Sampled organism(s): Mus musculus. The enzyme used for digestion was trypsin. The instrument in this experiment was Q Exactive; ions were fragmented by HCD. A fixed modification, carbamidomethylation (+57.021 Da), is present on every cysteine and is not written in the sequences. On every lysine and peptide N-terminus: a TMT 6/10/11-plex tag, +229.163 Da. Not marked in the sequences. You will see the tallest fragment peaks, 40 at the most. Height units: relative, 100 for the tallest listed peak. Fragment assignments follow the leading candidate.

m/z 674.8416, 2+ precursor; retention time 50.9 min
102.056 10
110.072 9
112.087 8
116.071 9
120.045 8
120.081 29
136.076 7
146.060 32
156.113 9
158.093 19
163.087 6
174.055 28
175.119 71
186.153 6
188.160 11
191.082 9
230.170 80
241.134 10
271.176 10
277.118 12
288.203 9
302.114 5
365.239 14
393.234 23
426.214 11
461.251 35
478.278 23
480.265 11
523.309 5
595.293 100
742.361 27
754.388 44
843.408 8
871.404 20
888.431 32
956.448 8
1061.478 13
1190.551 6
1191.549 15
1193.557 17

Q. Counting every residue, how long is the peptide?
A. It has 8 residues.

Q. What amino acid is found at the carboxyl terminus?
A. R (arginine).

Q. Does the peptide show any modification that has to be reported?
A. Yes, it carries oxidation to kynurenine on W6.

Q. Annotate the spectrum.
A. {"175.119": "y1", "288.203": "y2", "478.278": "y3", "754.388": "y5", "956.448": "y7", "393.234": "b1", "480.265": "b2", "595.293": "b3", "742.361": "b4", "871.404": "b5", "1061.478": "b6", "158.093": "y1-NH3", "271.176": "y2-NH3", "461.251": "y3-NH3", "365.239": "a1", "843.408": "a5", "277.118": "internal FE", "102.056": "immonium E", "112.087": "immonium R-NH3", "120.081": "immonium F", "136.076": "immonium Y", "230.170": "intact tag"}

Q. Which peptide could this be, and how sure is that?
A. YSDFEW[+3.9949]LR
How sure: fairly confident

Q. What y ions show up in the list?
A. y1, y2, y3, y5 and y7.

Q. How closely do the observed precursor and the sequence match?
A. Expected m/z 674.8404; deviation +1.8 ppm.

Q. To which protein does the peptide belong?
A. Sorting nexin-3 (Snx3, O70492), residues 71 to 78.